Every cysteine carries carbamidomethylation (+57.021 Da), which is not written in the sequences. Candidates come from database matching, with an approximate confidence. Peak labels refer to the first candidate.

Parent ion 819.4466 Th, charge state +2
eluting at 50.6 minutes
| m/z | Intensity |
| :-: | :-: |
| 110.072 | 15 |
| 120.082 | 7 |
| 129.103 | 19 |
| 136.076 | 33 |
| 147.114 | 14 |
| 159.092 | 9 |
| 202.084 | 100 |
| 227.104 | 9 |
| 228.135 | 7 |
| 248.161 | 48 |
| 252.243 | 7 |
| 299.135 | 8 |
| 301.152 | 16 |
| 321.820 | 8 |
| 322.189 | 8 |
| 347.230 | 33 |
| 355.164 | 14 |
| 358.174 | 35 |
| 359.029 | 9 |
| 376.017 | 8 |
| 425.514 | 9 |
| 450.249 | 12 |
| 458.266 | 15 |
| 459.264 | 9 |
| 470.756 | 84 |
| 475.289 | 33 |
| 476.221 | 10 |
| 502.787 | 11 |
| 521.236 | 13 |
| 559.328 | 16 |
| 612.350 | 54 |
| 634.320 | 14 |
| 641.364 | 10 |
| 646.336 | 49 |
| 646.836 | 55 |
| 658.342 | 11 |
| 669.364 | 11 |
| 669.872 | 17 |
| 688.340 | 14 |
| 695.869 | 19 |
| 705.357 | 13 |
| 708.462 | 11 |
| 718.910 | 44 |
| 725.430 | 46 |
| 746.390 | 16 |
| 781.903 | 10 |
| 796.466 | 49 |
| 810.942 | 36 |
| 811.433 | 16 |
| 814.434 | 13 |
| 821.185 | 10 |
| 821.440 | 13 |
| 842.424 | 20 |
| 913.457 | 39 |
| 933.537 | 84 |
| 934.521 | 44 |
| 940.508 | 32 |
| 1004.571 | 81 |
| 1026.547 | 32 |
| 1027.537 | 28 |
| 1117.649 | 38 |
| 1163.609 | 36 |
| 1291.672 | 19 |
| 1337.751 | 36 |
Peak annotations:
147.114 y1
248.161 y2
347.230 y3
475.289 y4
612.350 y5
725.430 y6
796.466 y7
933.537 y8
1004.571 y9
502.787 y9^2
1117.649 y10
559.328 y10^2
1337.751 y12
669.364 y12^2
718.910 y13^2
202.084 b2
301.152 b3
358.174 b4
521.236 b5
634.320 b6
705.357 b7
842.424 b8
913.457 b9
1026.547 b10
1163.609 b11
1291.672 b12
646.336 b12^2
695.869 b13^2
746.390 b14^2
129.103 y1-H2O
458.266 y4-NH3
688.340 b7-NH3
810.942 parent-NH3^2
228.135 internal-QV
322.189 internal-LAH
450.249 internal-AIHQ
110.072 immonium H
136.076 immonium Y
646.836 b12^2 iso1
Potential peptides:
1) SNVGYLAHAIHQVTK [very high]
PTMs: none
Calculated mass: 1636.8685 Da
Protein match: Aspartate aminotransferase, mitochondrial (GOT2, P00505)
Residues: 416-430
Species: Homo sapiens
Observed mass: 1636.879 Da

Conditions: The origin of the sample is Homo sapiens. Fragmented using HCD.